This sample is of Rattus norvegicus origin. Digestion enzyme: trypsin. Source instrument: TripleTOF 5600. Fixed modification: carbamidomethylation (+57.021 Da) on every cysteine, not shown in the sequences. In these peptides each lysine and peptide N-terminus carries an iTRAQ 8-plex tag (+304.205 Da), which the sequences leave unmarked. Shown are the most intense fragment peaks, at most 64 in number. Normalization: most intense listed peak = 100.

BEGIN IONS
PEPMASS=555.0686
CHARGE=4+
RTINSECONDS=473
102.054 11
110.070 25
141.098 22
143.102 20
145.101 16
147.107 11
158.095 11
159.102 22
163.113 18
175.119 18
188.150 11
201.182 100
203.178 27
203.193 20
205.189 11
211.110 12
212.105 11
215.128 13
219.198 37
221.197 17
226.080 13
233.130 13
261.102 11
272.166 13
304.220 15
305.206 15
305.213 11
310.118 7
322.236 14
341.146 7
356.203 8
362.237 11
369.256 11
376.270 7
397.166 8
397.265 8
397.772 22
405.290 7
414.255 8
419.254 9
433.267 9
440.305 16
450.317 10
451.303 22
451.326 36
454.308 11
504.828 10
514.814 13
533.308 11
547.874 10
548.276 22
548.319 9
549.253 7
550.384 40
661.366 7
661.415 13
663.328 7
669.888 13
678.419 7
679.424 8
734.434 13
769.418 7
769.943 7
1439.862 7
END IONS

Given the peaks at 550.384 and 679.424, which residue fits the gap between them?
The residue matching the gap of 129.040 is glutamate (E), residue mass 129.043.

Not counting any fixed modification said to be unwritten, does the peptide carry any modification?
Nope.

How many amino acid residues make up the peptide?
It has 12 residues.

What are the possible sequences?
{"KGITSENEAEVK": "confident"}

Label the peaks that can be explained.
451.326 [y1], 550.384 [y2], 679.424 [y3], 369.256 [b1 2+], 397.772 [b2 2+], 454.308 [b3 2+], 504.828 [b4 2+], 669.888 [b7 2+], 769.943 [b9 2+], 661.415 [y3-H2O], 661.366 [b7-NH3 2+], 102.054 [imm E], 305.213 [tag ion]

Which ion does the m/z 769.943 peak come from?
What appears at m/z 769.943 is b9 2+, namely the first 9 residues (KGITSENEA), charge 2+.